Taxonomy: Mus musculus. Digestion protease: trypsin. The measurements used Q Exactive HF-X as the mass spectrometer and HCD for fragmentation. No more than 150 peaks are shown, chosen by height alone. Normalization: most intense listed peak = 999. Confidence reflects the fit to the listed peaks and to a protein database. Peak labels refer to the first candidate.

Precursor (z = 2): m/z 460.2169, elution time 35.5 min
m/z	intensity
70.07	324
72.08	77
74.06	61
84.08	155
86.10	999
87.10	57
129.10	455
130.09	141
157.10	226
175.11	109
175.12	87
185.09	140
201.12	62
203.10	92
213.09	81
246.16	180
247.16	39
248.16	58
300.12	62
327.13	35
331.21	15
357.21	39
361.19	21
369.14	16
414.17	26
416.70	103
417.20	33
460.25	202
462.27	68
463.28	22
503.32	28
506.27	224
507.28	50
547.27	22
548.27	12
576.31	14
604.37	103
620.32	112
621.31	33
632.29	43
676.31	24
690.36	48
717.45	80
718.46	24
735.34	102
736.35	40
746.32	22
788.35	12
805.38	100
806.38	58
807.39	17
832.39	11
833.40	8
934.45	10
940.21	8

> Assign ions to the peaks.
mz,ion
175.12,y1 +R
506.27,y4 +PFS
620.32,y5 +N
735.34,y6 +D
832.39,y7 +P
416.70,y7^2
185.09,b2 +SP
300.12,b3 +D
414.17,b4 +N
157.10,a2
327.13,internal PDN
70.07,imm. P
417.20,y7^2 13C
507.28,y4 13C
736.35,y6 13C
833.40,y7 13C

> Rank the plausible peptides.
- SPDNPFSR: 99%

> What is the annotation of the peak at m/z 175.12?
m/z 175.12 is y1: the last residue (R), charge 1+.

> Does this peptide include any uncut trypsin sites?
The peptide contains none.